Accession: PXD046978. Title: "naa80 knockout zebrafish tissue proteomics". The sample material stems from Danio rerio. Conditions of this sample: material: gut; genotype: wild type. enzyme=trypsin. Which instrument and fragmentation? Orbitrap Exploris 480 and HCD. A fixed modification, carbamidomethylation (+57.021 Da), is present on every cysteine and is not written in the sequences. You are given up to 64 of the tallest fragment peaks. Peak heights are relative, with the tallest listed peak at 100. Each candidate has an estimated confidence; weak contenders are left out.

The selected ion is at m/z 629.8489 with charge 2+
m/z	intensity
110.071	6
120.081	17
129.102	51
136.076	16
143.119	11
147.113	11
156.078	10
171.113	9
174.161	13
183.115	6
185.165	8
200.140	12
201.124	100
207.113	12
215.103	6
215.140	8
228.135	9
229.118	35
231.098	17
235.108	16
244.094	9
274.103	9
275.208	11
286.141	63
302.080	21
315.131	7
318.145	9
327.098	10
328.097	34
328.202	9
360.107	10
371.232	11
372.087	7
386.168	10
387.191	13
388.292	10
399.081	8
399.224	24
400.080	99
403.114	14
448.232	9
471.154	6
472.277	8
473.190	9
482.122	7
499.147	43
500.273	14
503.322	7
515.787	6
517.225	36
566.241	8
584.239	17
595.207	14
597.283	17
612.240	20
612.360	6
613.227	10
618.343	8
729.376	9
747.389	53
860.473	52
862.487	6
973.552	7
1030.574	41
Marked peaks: {"129.102": "y1-H2O", "147.113": "y1", "201.124": "a2", "229.118": "b2", "275.208": "y2", "286.141": "b3", "360.107": "internal EDD", "371.232": "a4", "388.292": "y3", "399.224": "b4", "473.190": "internal IEDD", "503.322": "y4", "515.787": "y9 2+", "618.343": "y5", "729.376": "y6-H2O", "747.389": "y6", "860.473": "y7", "973.552": "y8", "1030.574": "y9"}
Peptide candidates:
1. DLGLIEDDLKK (0.99)
Modifications: none
Formula: C55H95N13O20
Mass error: +1.3 ppm
Cleavages seen: 9 of 10
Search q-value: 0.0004
Protein match: Retinol dehydrogenase 1 (rdh1, A0A286Y8B5)
Location: 225-235
Species: Danio rerio
Cleavage: one end was not made by the enzyme